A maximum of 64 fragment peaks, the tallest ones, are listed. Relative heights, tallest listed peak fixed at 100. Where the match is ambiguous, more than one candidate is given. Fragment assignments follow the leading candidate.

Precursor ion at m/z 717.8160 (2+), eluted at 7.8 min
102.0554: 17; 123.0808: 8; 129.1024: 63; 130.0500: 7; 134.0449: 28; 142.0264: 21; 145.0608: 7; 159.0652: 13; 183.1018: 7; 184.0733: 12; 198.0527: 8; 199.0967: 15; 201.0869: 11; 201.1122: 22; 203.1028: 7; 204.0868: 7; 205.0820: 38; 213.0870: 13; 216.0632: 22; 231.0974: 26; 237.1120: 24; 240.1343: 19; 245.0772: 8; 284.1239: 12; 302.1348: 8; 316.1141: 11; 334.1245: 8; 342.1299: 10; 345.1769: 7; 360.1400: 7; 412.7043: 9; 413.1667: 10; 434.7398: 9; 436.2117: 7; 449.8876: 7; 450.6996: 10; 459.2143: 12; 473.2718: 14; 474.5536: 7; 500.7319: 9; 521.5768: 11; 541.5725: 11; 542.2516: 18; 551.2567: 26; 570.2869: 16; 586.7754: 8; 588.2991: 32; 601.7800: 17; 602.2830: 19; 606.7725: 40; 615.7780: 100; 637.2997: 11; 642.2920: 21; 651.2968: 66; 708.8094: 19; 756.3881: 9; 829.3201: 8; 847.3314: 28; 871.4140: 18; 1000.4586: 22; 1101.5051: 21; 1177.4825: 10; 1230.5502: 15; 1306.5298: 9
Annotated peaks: 134.0449 (y1 +D) | 205.0820 (y2 +A) | 334.1245 (y3 +E) | 847.3314 (y8) | 1177.4825 (y11 +SKD) | 1306.5298 (y12 +E) | 345.1769 (b3 +KES) | 473.2718 (b4 +K) | 588.2991 (b5 +D) | 756.3881 (b7 +PA) | 871.4140 (b8 +D) | 436.2117 (b8(2+)) | 1000.4586 (b9 +E) | 500.7319 (b9(2+)) | 1101.5051 (b10 +T) | 551.2567 (b10(2+)) | 1230.5502 (b11 +E) | 615.7780 (b11(2+)) | 651.2968 (b12(2+) +A) | 316.1141 (y3-H2O) | 829.3201 (y8-H2O) | 240.1343 (b2-H2O) | 570.2869 (b5-H2O) | 542.2516 (b10-H2O(2+)) | 606.7725 (b11-H2O(2+)) | 642.2920 (b12-H2O(2+)) | 708.8094 (precursor-H2O(2+)) | 201.0869 (int. EA) | 203.1028 (int. ET-CO) | 213.0870 (int. DP) | 231.0974 (int. ET) | 245.0772 (int. DE) | 284.1239 (int. DPA) | 302.1348 (int. TEA) | 342.1299 (int. ETE-H2O) | 360.1400 (int. ETE) | 413.1667 (int. PADE) | 102.0554 (imm. E)
Candidates, best first:
#1 KESKDPADETEAD: very strong
Chemical formula: C57H91N15O28; Calculated mass: 1433.6158 Da; Precursor error: +1.1 ppm; Bond coverage: 11 of 12; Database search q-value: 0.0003; Source protein: Stathmin (Stmn1, P54227); Taxon: Mus musculus; Observed mass: 1433.617 Da; Stretches of unproven order: P6-A7

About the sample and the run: Origin (species): Mus musculus. Sample conditions: material: brain; strain: C57BL/KS; genotype: Lepr db/+; health: lean control; time: age 15 weeks. A protease was not used on the sample before the peptides were measured. MS/MS fragmentation: HCD.